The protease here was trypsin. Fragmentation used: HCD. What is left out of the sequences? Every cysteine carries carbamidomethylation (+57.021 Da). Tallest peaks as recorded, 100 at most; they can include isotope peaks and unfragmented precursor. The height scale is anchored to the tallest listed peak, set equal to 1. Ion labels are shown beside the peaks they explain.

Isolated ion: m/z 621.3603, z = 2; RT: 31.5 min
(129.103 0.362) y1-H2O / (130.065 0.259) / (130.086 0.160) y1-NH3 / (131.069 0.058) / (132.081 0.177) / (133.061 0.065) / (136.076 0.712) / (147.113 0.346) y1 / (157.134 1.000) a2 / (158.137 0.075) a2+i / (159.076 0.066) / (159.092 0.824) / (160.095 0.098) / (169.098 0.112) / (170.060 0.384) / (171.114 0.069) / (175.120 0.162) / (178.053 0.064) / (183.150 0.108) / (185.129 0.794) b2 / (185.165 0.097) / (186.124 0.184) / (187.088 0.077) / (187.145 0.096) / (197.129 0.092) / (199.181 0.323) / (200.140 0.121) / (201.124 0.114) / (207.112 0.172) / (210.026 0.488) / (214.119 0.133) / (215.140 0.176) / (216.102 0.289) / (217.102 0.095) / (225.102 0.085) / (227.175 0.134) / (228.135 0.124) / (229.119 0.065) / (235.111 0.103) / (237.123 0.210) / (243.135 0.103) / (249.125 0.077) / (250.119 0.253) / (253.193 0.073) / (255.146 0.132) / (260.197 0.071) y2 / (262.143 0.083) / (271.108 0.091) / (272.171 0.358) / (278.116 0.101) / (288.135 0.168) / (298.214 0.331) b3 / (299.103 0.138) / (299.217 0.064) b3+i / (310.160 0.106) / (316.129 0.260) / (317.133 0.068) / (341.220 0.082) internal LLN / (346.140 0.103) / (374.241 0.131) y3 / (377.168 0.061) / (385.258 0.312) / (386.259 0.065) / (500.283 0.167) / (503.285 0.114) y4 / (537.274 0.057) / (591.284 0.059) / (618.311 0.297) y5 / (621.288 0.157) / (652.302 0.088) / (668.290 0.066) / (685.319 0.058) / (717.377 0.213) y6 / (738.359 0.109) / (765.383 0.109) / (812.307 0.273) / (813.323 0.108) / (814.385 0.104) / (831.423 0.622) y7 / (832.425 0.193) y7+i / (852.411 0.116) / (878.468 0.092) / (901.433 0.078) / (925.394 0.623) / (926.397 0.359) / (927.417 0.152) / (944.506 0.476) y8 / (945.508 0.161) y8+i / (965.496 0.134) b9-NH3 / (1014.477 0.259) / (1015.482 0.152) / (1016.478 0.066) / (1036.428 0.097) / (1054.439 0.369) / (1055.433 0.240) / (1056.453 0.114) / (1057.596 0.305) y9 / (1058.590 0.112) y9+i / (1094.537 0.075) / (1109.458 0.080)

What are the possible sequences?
{"AILLNVDENLK": "secure, 99%"}

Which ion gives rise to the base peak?
Assignment for m/z 157.134: a2, i.e. the first 2 residues (AI), charge 1+, minus CO.

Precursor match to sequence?
Calc. m/z 621.3586, error +2.7 ppm.

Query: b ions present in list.
b2 and b3.

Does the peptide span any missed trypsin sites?
Zero.